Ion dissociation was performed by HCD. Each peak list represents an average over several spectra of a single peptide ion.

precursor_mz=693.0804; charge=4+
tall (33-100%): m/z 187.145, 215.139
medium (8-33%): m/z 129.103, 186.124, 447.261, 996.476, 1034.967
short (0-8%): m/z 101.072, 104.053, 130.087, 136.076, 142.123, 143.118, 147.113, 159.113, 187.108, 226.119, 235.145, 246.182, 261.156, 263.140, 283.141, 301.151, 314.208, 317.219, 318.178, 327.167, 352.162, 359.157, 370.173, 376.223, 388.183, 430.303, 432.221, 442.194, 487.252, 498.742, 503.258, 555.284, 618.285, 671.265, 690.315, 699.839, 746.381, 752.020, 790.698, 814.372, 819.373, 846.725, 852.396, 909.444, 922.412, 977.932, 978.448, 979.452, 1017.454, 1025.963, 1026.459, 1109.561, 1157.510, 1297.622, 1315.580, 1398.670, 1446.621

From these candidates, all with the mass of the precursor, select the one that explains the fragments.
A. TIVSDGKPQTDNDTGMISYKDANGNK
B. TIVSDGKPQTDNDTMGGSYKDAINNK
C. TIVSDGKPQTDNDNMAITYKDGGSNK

A
Ion types: b and y; matched: 24 for A, 16 for B and 13 for C.

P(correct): 0.99
Annotation:
Q immonium: 101.072
M immonium: 104.053
y1-H2O: 129.103
y1-NH3: 130.087
Y immonium: 136.076
y1: 147.113
VS-CO internal: 159.113
GK internal: 186.124
VS internal: 187.108
a2: 187.145
b2: 215.139
PQ internal: 226.119
y2: 261.156
y3-NH3: 301.151
b3: 314.208
y3: 318.178
PQT internal: 327.167
VSDG internal: 359.157
SDGK internal: 388.183
y4: 432.221
PQTD internal: 442.194
y9++: 498.742
y5: 503.258
y10++: 555.284
y6: 618.285
PQTDND internal: 671.265
y19+++: 690.315
y13++: 699.839
y7: 746.381
y21+++: 752.020
y15++: 814.372
y23+++: 819.373
y24+++: 852.396
y8: 909.444
y17++: 922.412
y18-NH3++: 977.932
y18-NH3++ iso1: 978.448
y9-NH3: 979.452
y9: 996.476
y19-H2O++: 1025.963
y19-NH3++: 1026.459
y19++: 1034.967
y10: 1109.561
y12: 1297.622
y13: 1398.670